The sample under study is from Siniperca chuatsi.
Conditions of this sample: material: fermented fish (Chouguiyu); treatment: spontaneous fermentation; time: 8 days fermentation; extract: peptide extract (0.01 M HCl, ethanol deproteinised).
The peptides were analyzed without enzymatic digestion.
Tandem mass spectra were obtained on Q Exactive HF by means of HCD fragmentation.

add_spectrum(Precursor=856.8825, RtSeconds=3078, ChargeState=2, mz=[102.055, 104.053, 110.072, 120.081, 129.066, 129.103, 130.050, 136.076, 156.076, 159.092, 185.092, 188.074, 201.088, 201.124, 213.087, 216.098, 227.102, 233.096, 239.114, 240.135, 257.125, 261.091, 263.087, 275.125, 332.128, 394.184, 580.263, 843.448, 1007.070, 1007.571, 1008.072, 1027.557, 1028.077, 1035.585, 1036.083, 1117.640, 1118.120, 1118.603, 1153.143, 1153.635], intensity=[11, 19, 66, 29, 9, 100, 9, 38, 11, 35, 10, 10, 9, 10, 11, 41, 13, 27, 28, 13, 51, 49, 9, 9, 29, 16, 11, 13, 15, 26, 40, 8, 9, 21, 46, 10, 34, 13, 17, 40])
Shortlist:
1) TNWDDMEKIWHHT: fairly confident, 90%
Calculated mass: 1711.7413 Da; Error: +5.3 ppm; Intensity explained: 29%; Bonds covered: 4 of 12; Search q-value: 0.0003
Annotation:
ion	m/z
y1-H2O	102.06
immonium M	104.05
immonium H	110.07
immonium W	159.09
b2	216.10
y2-H2O	239.11
y2	257.13
y3	394.18
y4	580.26